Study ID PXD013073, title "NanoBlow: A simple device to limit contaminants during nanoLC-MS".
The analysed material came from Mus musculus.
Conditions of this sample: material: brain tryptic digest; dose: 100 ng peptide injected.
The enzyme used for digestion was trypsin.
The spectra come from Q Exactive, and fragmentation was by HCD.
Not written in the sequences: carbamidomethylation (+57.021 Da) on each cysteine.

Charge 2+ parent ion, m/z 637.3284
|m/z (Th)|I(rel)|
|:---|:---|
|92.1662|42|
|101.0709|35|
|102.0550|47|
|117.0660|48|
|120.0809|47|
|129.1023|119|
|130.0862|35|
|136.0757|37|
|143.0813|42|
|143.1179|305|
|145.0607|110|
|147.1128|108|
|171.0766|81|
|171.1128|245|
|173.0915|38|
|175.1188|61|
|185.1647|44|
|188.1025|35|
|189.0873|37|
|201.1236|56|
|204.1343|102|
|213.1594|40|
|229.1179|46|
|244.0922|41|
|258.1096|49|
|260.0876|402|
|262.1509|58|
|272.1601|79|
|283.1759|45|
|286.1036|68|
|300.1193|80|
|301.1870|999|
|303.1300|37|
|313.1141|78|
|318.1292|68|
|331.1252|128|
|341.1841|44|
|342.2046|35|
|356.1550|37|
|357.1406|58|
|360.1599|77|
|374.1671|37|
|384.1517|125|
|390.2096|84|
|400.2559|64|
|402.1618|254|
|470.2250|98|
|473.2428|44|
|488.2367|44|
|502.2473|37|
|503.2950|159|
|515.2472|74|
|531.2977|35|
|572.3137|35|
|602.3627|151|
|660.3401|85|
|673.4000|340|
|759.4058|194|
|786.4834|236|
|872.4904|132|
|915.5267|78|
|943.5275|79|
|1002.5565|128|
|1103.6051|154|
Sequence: SGDAAIVEMVPGK - confident, 99%
PTMs: none; Calculated mass: 1272.6384 Da; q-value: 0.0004; Source protein: Elongation factor 1-alpha 2 (Eef1a2, P62631); Measured neutral mass: 1272.642 Da
Fragment matches: 102.0550 is imm E | 117.0660 is a2 | 129.1023 is y1-18 | 130.0862 is y1-17 | 143.0813 is internal AA | 145.0607 is b2 | 147.1128 is y1 | 185.1647 is internal IV-28 | 201.1236 is internal VE-28 | 204.1343 is y2 | 213.1594 is internal IV | 229.1179 is internal VE | 244.0922 is internal GDA | 258.1096 is internal DAA | 260.0876 is b3 | 283.1759 is y3-18 | 301.1870 is y3 | 303.1300 is a4 | 313.1141 is b4-18 | 331.1252 is b4 | 342.2046 is internal IVE | 360.1599 is internal VEM | 374.1671 is a5 | 384.1517 is b5-18 | 400.2559 is y4 | 402.1618 is b5 | 473.2428 is internal IVEM | 515.2472 is b6 | 531.2977 is y5 | 660.3401 is y6 | 759.4058 is y7 | 872.4904 is y8 | 943.5275 is y9